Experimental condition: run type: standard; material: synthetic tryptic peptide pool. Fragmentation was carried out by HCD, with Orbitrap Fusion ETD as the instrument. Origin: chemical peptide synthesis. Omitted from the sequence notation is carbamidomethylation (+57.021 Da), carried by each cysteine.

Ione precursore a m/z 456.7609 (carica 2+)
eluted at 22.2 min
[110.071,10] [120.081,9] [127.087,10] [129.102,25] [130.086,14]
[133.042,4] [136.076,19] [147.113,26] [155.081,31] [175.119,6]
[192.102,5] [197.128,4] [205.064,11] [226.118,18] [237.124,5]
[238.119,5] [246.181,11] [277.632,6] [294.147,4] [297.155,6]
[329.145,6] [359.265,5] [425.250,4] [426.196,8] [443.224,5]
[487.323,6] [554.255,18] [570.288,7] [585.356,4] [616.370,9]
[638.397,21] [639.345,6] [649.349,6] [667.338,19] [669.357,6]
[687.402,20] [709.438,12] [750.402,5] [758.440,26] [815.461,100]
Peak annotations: 127.087 -> a2; 129.102 -> y1-18; 130.086 -> y1-17; 147.113 -> y1; 155.081 -> b2; 226.118 -> b3; 246.181 -> y2; 297.155 -> b4; 329.145 -> int. AEQ; 359.265 -> y3; 426.196 -> b5; 487.323 -> y4; 554.255 -> b6; 616.370 -> y5; 639.345 -> a7; 667.338 -> b7; 687.402 -> y6; 758.440 -> y7; 815.461 -> y8
First choice: PGAAEQLVK
Confidence in the match: almost certain, 99%
Alternatives: none close
Molecular formula: C40H69N11O13; Calculated mass: 911.5076 Da; Matched intensity: 69%; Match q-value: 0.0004; Residues the ladder does not order: none